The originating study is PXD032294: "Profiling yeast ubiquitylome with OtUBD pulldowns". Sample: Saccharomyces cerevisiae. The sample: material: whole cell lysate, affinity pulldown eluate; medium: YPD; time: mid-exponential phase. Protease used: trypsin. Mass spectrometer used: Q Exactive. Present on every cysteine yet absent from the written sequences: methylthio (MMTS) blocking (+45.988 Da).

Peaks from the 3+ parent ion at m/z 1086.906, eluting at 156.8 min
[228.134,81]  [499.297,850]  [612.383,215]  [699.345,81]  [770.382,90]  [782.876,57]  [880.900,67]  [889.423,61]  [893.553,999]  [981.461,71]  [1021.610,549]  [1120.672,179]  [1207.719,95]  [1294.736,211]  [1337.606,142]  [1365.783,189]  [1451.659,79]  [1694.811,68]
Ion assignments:
y4 499.297
y5 +I 612.383
y8 +PAL 893.553
y9 +Q 1021.610
y10 +V 1120.672
y11 +S 1207.719
y12 +S 1294.736
y13 +A 1365.783
b2 +NL 228.134
b9 981.461
b13 1451.659
b14++ +L 782.876
b16-NH3++ 889.423
Putative IDs:
* NLLTEGEHSNIENLETVASSVQPALIPNIR (prob. 0.90)
Mods: none
Molecular formula: C140H232N40O49
Calculated mass: 3257.6892 Da
Bonds covered: 12 of 29
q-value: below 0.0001